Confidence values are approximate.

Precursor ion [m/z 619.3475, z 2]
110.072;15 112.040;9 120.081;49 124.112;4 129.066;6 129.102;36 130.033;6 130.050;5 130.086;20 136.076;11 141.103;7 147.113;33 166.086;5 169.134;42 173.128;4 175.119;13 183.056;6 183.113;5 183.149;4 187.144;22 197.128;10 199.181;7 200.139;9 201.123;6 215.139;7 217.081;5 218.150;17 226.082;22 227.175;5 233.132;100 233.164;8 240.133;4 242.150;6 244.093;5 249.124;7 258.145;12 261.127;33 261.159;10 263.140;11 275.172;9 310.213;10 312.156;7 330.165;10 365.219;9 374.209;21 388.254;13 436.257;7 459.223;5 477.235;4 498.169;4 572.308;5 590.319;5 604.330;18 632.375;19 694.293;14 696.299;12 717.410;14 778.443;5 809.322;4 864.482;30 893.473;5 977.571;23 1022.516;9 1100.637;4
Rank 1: M(+15.99)IIFLSELQK (confidence 99%)
Modified residues: oxidation on M1
Monoisotopic mass: 1236.6788 Da
Error: +1.3 ppm
Intensity explained: 60%
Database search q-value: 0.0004
Peak annotations:
  147.11 y1 +K
  275.17 y2 +Q
  388.25 y3 +L
  604.33 y5 +SE
  717.41 y6 +L
  864.48 y7 +F
  977.57 y8 +I
  261.13 b2 +M(+15.99)I
  374.21 b3 +I
  129.10 y1-H2O
  130.09 y1-NH3
  258.15 y2-NH3
  197.13 b2-CH4SO
  310.21 b3-CH4SO
  233.13 a2
  173.13 int LS-CO
  183.11 int LS-H2O
  199.18 int II-CO
  201.12 int LS
  217.08 int SE
  227.18 int II
  233.16 int IF-CO
  242.15 int LQ
  261.16 int IF
  312.16 int LSE-H2O
  330.17 int LSE
  477.24 int FLSE
  120.08 F immonium

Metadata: The study covers Spodoptera frugiperda and Trichoplusia ni. Conditions of this sample: strain: Sf21; material: cells; extract: tryptic peptides, high pH reversed-phase prefractionated; method: MaxQuant Andromeda peak list, HCD FTMS. Digest: trypsin. The peak lists were processed by MaxQuant, which moves fragments of known charge to their 1+ m/z.